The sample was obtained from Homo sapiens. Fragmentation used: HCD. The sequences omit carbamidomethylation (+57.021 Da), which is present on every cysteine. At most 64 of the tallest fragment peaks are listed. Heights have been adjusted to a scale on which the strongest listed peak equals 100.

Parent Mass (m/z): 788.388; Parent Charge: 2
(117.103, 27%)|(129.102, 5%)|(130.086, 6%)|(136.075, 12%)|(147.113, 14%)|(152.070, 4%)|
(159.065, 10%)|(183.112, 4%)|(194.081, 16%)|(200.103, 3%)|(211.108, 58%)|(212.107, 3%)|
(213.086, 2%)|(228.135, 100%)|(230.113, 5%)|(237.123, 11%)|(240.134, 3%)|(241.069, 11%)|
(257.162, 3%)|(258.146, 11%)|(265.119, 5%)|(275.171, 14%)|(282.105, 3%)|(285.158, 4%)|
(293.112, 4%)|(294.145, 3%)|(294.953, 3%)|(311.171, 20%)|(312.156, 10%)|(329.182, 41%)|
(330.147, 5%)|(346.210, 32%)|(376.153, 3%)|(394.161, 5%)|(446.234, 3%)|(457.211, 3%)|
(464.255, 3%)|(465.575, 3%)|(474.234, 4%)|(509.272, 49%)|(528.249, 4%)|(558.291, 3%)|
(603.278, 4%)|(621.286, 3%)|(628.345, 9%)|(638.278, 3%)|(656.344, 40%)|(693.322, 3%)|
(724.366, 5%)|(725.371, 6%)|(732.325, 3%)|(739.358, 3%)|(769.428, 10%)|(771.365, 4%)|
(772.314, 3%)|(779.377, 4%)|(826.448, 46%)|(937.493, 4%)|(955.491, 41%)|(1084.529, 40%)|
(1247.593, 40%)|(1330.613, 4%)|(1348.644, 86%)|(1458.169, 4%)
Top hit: VQTYEEGLFYAQK 0.99
Modifications: none
Theoretical neutral mass: 1574.7617 Da
Taxon: Homo sapiens
Observed mass: 1574.761 Da
Labelled peaks: b2 (228.135) | y11 (1348.644) | b2-17 (211.108) | y4 (509.272) | y7 (826.448) | y8 (955.491) | b3 (329.182) | y9 (1084.529) | y5 (656.344) | y10 (1247.593) | y3 (346.210) | b3-18 (311.171) | y2 (275.171) | y1 (147.113) | imm(Y) (136.075) | y2-17 (258.146) | internal-TY-28 (237.123) | y6 (769.428) | b3-17 (312.156) | y1-17 (130.086) | internal-QT (230.113) | internal-TYE (394.161) | y1-18 (129.102) | internal-TY (265.119) | b5-18 (603.278) | b4-18 (474.234) | internal-YE (293.112) | y8-18 (937.493) | precursor-18^2+ (779.377) | b6-18 (732.325) | b5 (621.286) | y2-18 (257.162) | internal-TYE-18 (376.153) | internal-AQ (200.103)